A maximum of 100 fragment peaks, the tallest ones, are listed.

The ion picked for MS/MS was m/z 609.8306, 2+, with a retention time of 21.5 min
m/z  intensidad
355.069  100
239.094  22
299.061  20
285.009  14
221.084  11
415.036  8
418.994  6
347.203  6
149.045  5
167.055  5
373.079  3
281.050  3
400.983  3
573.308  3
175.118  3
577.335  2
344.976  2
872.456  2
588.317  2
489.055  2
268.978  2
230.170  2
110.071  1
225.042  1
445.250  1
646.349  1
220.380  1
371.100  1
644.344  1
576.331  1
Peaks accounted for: {"175.118": "y1 +R", "347.203": "y3 +AT", "646.349": "y6 +ALN[Deamidated]", "573.308": "b3 +[TMT6plex]-VED", "644.344": "b4 +A", "872.456": "b6 +LN[Deamidated]", "230.170": "intact tag"}
Sequences that fit: {"[TMT6plex]-VEDALN[Deamidated]ATR": "65%"}
Precursor neutral mass: 1217.647 Da

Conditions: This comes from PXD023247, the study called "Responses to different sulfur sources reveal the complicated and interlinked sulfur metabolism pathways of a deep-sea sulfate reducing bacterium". The sample was prepared from Oceanidesulfovibrio marinus. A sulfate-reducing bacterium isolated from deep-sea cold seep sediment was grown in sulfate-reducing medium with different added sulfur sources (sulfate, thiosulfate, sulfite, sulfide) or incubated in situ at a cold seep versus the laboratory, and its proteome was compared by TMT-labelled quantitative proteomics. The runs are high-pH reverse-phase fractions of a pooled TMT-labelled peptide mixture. Sample details: run type: fraction series; strain: CS1; material: cells. Digestion enzyme: trypsin. Spectra were recorded on Q Exactive Plus using HCD fragmentation.